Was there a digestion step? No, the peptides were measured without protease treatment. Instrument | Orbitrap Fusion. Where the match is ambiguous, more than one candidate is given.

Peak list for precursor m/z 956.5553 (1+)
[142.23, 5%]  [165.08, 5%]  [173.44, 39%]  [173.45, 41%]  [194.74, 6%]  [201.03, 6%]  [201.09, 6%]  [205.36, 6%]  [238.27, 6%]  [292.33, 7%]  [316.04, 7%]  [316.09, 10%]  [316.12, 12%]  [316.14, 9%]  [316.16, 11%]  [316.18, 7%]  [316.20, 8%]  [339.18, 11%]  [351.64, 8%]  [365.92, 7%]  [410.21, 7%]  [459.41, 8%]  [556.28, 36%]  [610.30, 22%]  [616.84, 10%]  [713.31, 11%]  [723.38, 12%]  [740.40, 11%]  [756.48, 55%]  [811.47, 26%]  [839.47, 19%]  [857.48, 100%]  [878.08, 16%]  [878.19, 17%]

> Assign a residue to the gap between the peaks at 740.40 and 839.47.
They sit 99.07 apart, and that matches valine (V) (residue mass 99.07).

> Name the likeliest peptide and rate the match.
1) AEAQRALVV (0.98)

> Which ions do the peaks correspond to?
b_2 at 201.09; b_5 at 556.28; b_6-17 at 610.30; b_7-17 at 723.38; b_7 at 740.40; y_7 at 756.48; a_8 at 811.47; b_8 at 839.47